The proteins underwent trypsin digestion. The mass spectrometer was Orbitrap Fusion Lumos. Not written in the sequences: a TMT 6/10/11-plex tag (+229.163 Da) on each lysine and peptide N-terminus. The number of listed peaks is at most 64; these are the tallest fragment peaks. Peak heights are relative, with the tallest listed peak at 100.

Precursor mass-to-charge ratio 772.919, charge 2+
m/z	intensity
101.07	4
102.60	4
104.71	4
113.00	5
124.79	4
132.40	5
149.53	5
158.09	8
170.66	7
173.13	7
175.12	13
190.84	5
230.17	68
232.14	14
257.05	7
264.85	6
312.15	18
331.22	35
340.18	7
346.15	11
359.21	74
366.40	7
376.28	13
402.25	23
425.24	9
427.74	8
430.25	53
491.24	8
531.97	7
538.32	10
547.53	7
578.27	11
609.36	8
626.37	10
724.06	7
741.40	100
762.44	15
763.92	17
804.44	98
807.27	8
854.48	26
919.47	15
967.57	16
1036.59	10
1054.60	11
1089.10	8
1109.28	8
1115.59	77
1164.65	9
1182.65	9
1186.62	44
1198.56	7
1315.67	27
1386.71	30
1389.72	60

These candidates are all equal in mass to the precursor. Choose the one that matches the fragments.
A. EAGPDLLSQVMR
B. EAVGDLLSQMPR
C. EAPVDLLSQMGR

C, EAPVDLLSQMGR. In terms of matched b and y ions, the counts are 5 for A, 5 for B and 16 for C.

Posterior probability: 99%
Identified fragments:
- b5, 741.40
- y7, 804.44
- y10, 1115.59
- b1, 359.21
- tag ion, 230.17
- b2, 430.25
- y11, 1186.62
- a1, 331.22
- b6, 854.48
- a2, 402.25
- int PVD, 312.15
- p-H2O 2+, 763.92
- b7, 967.57
- y8, 919.47
- y2, 232.14
- y1, 175.12
- b8, 1054.60
- y3-NH3, 346.15
- y5, 578.27
- int PVDLL, 538.32
- b8-H2O, 1036.59
- b4, 626.37
- int PVDL, 425.24
- b9, 1182.65
- b9-H2O, 1164.65
- y4, 491.24
- y1-NH3, 158.09
- immonium Q, 101.07